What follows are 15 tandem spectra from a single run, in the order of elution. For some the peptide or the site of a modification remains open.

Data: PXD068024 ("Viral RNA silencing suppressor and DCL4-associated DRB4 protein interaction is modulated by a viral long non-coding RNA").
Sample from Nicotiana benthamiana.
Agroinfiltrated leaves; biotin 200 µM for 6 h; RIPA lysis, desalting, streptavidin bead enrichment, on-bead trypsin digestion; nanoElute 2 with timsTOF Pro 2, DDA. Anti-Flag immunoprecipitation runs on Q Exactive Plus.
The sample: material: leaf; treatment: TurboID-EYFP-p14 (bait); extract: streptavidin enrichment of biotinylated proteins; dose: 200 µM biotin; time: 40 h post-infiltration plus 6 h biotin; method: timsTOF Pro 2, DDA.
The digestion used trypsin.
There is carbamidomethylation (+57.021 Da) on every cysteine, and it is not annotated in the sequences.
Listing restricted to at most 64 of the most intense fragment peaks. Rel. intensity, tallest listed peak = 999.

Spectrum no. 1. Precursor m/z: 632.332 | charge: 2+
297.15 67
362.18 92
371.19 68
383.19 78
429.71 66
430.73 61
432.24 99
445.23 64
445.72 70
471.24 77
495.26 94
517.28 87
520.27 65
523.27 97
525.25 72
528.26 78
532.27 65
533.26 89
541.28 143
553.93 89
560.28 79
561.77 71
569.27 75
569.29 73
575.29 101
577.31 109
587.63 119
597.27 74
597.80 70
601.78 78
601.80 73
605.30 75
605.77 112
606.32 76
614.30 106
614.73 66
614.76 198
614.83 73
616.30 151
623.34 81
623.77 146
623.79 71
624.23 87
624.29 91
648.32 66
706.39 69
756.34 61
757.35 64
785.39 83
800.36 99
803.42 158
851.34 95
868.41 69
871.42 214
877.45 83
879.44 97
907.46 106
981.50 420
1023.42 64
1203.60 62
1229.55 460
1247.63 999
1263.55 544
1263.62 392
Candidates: unidentified
Precursor neutral mass: 1262.649 Da

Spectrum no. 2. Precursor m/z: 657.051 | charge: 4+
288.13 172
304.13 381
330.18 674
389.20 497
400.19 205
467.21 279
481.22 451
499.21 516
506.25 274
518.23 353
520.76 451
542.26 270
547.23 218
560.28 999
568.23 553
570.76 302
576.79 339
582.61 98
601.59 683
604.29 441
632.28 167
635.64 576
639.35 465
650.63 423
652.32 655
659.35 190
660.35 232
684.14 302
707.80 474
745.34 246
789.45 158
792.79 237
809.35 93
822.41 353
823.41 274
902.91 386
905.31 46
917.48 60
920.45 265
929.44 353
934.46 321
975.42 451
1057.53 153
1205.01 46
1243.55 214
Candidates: no peptide assigned
Precursor neutral mass: 2624.175 Da

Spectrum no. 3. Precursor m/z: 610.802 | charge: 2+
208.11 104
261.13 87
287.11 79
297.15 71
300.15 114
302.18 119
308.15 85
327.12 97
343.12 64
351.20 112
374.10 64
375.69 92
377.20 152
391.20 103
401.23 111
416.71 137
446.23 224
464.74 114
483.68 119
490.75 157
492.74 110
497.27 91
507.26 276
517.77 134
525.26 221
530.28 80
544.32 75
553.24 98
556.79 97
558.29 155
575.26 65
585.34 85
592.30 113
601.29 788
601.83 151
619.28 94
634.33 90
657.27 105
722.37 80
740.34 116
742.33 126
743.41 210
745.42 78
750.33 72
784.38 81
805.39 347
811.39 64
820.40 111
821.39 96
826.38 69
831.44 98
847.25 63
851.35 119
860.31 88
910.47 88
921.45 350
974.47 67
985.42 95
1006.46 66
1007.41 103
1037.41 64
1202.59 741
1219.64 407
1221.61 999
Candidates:
  ADLAESSGLTEK, likely
Precursor neutral mass: 1219.589 Da
Annotated peaks: 377.20 (y3), 634.33 (y6), 517.77 (y10++), 300.15 (b3), 530.28 (y5-NH3), 416.71 (y8-H2O++), 826.38 (b9-H2O)

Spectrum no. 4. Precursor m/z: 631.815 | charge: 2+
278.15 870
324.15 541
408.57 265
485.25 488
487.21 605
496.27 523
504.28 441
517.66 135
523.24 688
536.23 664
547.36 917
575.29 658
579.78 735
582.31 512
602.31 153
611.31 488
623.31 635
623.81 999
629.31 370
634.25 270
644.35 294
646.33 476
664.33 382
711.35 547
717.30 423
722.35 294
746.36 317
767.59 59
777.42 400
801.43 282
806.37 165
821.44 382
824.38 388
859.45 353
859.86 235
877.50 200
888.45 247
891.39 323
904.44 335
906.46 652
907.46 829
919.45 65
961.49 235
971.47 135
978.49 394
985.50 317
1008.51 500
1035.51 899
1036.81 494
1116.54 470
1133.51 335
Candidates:
  NLEEIKEEMK, probable
Monoisotopic mass: 1261.6224 Da; Precursor neutral mass: 1261.615 Da
Annotated peaks: 278.15 (y2), 536.23 (y4), 664.33 (y5), 777.42 (y6), 906.46 (y7), 1035.51 (y8), 985.50 (b8), 1116.54 (b9), 646.33 (y5-H2O), 324.15 (y5-NH3++), 888.45 (y7-H2O), 623.31 (precursor-NH3++)

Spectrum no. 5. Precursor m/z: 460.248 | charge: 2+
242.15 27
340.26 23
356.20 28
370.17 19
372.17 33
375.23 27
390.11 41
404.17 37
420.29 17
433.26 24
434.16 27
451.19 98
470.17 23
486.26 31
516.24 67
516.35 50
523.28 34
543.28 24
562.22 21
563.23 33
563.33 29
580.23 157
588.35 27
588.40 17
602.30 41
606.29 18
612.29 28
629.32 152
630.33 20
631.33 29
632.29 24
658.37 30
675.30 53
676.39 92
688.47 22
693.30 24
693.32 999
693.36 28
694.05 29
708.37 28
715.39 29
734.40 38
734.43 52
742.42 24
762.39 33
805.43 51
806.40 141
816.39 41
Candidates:
  LLLEM(+15.99)ER, likely
Precursor neutral mass: 918.481 Da
Annotated peaks: 451.19 (y3), 580.23 (y4), 693.32 (y5), 806.40 (y6), 340.26 (b3), 434.16 (y3-NH3), 516.24 (y4-CH4SO), 562.22 (y4-H2O), 629.32 (y5-CH4SO), 675.30 (y5-H2O)

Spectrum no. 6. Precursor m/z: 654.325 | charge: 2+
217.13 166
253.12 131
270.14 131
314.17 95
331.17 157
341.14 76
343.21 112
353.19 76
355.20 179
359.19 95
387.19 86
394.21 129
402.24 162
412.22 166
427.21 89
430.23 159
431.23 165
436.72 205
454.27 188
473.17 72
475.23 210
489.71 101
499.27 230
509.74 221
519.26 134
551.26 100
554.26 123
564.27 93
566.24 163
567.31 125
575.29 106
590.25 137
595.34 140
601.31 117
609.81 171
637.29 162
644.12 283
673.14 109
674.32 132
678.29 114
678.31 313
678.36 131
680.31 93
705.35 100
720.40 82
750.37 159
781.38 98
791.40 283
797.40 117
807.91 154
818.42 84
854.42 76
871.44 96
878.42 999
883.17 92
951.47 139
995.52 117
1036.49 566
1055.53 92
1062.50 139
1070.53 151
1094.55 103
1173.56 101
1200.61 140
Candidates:
  ASISASIDDVSSR, probable
Monoisotopic mass: 1306.6365 Da; Precursor neutral mass: 1306.635 Da
Annotated peaks: 678.31 (y6), 791.40 (y7), 878.42 (y8), 475.23 (y9++), 1036.49 (y10), 575.29 (y11++), 359.19 (b4), 430.23 (b5), 331.17 (y3-H2O), 431.23 (y4-NH3), 387.19 (y7-H2O++), 509.74 (y10-H2O++), 609.81 (y12-H2O++), 412.22 (b5-H2O)

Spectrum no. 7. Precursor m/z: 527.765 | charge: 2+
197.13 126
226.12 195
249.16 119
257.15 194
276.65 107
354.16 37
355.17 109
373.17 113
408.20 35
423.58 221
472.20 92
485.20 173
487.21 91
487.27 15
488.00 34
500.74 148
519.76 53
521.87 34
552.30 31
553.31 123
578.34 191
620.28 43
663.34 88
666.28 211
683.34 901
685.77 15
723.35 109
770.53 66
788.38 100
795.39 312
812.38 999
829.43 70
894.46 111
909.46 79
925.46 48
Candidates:
  ELEMYLEK, likely
Precursor neutral mass: 1053.515 Da
Annotated peaks: 552.30 (y4), 276.65 (y4++), 683.34 (y5), 812.38 (y6), 925.46 (y7), 666.28 (b5), 354.16 (b3-H2O), 485.20 (b4-H2O)

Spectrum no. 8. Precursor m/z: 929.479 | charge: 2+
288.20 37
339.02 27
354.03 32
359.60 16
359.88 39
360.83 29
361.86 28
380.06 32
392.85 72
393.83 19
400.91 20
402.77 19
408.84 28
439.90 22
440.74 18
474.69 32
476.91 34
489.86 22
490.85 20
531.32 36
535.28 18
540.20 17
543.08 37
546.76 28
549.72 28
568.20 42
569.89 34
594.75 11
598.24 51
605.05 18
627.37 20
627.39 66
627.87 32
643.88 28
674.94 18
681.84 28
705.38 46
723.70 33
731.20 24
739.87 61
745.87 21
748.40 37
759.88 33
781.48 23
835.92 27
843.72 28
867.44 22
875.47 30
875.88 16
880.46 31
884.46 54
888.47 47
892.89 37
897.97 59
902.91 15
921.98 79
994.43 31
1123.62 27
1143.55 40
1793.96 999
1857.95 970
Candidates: none found
Precursor neutral mass: 1856.943 Da

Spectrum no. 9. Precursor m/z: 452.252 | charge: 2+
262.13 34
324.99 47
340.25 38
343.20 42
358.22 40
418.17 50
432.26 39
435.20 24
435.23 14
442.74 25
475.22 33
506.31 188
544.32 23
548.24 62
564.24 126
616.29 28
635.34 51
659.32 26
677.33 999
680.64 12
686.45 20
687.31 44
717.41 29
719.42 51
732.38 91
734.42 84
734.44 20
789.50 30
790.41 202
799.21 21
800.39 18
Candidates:
  LLLEMER, likely
Precursor neutral mass: 902.489 Da
Annotated peaks: 435.20 (y3), 564.24 (y4), 677.33 (y5), 790.41 (y6), 340.25 (b3), 659.32 (y5-H2O)

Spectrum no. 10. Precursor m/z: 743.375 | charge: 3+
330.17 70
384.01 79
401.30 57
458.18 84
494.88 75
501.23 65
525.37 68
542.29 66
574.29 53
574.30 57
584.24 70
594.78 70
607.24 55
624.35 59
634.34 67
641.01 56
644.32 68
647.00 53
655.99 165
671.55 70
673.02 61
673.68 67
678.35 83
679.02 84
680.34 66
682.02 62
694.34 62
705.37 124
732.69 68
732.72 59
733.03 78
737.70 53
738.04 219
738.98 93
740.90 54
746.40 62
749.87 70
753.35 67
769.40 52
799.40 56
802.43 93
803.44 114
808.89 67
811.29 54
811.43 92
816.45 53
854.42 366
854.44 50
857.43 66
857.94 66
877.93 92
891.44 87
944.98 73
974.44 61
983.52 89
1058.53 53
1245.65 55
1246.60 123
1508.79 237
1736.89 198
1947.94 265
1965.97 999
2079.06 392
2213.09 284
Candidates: no confident match
Precursor neutral mass: 2227.103 Da

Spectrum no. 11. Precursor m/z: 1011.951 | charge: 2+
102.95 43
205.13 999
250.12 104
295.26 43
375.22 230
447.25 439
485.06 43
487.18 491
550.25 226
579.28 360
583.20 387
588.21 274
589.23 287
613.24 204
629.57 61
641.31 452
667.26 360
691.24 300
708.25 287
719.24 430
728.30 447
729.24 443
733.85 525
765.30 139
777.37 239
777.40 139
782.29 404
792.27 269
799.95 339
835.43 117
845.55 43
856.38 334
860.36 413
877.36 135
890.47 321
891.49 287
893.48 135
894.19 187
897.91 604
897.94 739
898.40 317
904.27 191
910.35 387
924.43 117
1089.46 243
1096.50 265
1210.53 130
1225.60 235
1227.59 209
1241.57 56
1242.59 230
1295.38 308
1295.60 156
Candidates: not identified
Precursor neutral mass: 2021.887 Da

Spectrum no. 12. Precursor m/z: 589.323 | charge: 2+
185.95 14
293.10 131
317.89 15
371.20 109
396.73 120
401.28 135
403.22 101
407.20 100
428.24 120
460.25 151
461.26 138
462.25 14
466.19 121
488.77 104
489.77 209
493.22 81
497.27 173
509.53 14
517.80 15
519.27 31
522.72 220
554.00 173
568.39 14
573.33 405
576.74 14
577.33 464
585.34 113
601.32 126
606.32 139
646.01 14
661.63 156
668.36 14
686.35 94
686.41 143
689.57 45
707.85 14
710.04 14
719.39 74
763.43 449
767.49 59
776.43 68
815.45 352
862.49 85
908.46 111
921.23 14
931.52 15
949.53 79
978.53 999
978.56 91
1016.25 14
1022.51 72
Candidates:
  DISVSVPFSVK, likely
Precursor neutral mass: 1176.631 Da
Annotated peaks: 577.33 (y5), 763.43 (y7), 862.49 (y8), 949.53 (y9), 931.52 (y9-H2O)
Likely interfering peptide: SLYEILGVER/2 at m/z 589.83, with 460.25 (y4), 573.33 (y5), 719.39 (b6), 815.45 (y7)

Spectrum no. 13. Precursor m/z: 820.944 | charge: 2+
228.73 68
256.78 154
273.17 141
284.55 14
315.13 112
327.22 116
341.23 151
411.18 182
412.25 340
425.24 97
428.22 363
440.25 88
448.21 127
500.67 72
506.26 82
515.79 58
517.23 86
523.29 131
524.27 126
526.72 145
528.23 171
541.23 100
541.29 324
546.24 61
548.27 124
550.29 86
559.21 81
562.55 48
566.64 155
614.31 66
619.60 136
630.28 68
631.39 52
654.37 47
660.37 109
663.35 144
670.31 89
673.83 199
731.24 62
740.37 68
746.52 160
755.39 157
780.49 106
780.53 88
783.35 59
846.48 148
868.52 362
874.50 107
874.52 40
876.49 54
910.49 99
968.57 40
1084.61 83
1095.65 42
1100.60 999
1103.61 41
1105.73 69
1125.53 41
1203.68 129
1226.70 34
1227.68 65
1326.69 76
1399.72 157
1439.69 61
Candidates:
  LLNAEPETILVDASR, likely
Precursor neutral mass: 1639.873 Da
Annotated peaks: 448.21 (y4), 660.37 (y6), 874.50 (y8), 1100.60 (y10), 412.25 (b4), 541.29 (b5), 755.39 (y14-H2O++), 523.29 (b5-H2O), 524.27 (b5-NH3), 315.13 (NAE internal), 428.22 (LNAE internal)

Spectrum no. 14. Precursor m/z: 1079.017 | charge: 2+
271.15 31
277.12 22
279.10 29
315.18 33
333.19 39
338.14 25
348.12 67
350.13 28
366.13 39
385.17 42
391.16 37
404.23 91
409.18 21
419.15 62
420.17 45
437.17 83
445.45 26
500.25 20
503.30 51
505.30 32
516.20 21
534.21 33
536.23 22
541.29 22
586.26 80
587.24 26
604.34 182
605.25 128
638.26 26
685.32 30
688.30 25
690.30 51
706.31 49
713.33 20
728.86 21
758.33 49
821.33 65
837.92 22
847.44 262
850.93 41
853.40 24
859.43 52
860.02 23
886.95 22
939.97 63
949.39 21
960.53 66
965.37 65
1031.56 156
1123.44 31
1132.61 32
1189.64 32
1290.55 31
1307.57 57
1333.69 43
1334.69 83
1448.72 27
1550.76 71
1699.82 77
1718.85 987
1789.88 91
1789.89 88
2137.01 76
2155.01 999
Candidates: unassigned
Precursor neutral mass: 2156.019 Da
A peptide near this m/z would explain some peaks: YDSAPATDGSGTALGWTVAWK/2 at m/z 1077.51, with 279.10 (b2), 333.19 (y2), 366.13 (b3), 404.23 (y3), 437.17 (b4), 503.30 (y4), 604.34 (y5), 706.31 (b7), 821.33 (b8), 960.53 (y8), 1031.56 (y9), 1132.61 (y10), 1189.64 (y11), 1333.69 (y13), 1448.72 (y14)

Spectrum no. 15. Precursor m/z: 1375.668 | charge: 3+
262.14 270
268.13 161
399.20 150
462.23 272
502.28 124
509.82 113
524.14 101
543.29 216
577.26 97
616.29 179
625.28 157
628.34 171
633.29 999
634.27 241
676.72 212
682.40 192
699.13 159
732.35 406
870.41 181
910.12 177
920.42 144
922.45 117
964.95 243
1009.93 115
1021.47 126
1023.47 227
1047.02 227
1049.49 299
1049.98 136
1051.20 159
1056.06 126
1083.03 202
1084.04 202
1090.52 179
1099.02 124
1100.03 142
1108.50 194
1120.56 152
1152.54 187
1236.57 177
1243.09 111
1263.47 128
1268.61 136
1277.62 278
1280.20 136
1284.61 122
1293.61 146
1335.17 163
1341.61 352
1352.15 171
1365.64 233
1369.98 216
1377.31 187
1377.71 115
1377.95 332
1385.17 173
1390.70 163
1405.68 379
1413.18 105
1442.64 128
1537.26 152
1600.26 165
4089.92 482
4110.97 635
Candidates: no reliable match
Precursor neutral mass: 4123.982 Da